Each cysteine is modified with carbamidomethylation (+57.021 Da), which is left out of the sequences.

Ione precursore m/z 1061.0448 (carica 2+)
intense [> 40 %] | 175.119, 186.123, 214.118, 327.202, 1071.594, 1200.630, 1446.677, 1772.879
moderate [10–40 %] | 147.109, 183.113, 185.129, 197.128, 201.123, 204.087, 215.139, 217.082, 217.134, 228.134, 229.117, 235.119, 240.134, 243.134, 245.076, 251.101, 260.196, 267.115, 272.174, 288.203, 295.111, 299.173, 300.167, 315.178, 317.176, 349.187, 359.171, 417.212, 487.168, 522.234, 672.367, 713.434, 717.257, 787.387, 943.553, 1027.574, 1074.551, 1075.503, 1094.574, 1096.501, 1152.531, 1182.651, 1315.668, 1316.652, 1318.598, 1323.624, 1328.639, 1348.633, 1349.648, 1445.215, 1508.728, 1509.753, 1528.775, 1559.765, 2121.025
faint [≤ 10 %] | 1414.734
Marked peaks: 1071.59 y9; 175.12 y1; 186.12 b2; 1200.63 y10; 1315.67 y11; 713.43 y6; 359.17 PFN internal; 288.20 y2; 349.19 b3; 1528.78 y13; 522.23 YPFN internal; 1414.73 y12
Putative peptide: KGYPFNVDEPNFPLTNLR
Estimated confidence: 0.99
PTMs: none | Elemental formula: C98H145N25O28 | Calculated monoisotopic mass: 2120.0691 Da | Mass error: +2.8 ppm | Explained intensity: 30% | Bonds covered: 10 of 17 | Measured neutral mass: 2120.075 Da | Stretches of unproven order: K1-G2, P4-F5, P10-F12, P13-N16

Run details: Species of origin: Schistosoma mansoni. Conditions of this sample: material: male posterior third (back end); time: adult, 45 days after mouse infection; sex: male. Digested with trypsin.